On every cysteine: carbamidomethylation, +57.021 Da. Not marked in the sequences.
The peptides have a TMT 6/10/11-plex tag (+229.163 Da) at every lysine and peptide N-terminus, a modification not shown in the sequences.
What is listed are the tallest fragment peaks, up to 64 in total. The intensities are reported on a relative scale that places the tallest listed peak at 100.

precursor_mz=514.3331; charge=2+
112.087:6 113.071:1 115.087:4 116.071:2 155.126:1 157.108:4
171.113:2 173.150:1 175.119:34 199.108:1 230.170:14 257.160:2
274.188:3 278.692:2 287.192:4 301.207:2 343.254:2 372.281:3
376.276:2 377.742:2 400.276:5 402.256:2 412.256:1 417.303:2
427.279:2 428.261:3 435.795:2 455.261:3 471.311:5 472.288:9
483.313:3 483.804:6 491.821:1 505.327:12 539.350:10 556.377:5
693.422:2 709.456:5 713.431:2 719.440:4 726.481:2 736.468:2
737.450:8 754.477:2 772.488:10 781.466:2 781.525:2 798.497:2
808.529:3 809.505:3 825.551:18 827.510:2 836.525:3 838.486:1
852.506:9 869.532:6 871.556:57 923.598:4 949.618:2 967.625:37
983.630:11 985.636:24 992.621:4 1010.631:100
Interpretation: GIRPTVR
Posterior probability: 0.98
Other possibilities: -
Modifications: only the fixed ones
Elemental formula: C42[13C]4H83N14[15N]O11
Share of listed intensity explained: 27%
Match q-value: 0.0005
Fragment annotation: y1 175.119 | tag ion 230.170 | prec-H2O++ 505.327 | b3-NH3 539.350 | y4 472.288 | b5-NH3 737.450 | imm. R-NH3 112.087 | b2 400.276 | b3 556.377 | b1 287.192 | y1-H2O 157.108 | b6-NH3 836.525 | a2 372.281 | y4-NH3 455.261 | y2 274.188 | b6++ 427.279 | b5 754.477 | a5 726.481 | b5-H2O 736.468 | b5++ 377.742 | y2-NH3 257.160

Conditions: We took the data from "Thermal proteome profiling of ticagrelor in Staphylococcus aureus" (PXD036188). The sample material stems from Staphylococcus aureus. Experimental condition: tmt mix: ticagrelor doses and temperatures (2D thermal proteome profiling). Enzymatic digestion was performed using trypsin. Run on Q Exactive.